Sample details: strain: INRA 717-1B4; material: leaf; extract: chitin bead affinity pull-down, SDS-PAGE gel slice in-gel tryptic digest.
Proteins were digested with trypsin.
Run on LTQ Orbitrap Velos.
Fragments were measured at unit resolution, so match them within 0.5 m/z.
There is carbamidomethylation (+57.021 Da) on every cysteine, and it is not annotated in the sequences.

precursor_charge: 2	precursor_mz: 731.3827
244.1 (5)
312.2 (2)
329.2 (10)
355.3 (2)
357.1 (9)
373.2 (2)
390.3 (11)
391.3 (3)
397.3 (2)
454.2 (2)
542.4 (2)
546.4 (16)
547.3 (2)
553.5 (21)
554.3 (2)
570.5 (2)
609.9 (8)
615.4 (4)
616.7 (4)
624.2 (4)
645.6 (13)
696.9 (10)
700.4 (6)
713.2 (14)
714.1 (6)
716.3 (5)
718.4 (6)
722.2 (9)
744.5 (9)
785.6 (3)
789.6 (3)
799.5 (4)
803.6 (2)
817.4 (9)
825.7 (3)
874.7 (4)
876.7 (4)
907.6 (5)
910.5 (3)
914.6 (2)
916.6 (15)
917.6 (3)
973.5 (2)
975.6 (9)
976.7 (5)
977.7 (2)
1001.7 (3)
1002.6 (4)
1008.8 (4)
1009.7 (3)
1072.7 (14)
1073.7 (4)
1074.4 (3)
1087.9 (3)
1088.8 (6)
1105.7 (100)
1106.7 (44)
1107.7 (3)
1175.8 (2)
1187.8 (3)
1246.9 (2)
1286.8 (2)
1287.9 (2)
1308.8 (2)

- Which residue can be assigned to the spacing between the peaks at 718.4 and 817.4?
  A gap of 99.0 fits valine (V), residue mass 99.1.

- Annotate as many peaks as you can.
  [(390.3, "y3 +NEK"), (546.4, "y5 +GV"), (645.6, "y6 +V"), (744.5, "y7 +V"), (907.6, "y8 +Y"), (1105.7, "y10 +PT"), (553.5, "y10(2+)"), (609.9, "y11(2+) +I"), (244.1, "b3 +GAD"), (357.1, "b4 +I"), (718.4, "b7 +PTY"), (817.4, "b8 +V"), (916.6, "b9 +V"), (973.5, "b10 +G"), (1072.7, "b11 +V"), (373.2, "y3-17"), (700.4, "b7-18"), (799.5, "b8-18"), (329.2, "a4"), (722.2, "prec-18(2+)"), (391.3, "y3 isotope"), (547.3, "y5 isotope"), (917.6, "b9 isotope"), (1073.7, "b11 isotope"), (1106.7, "y10 isotope")]

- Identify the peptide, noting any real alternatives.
  GADIPTYVVGVNEK - very high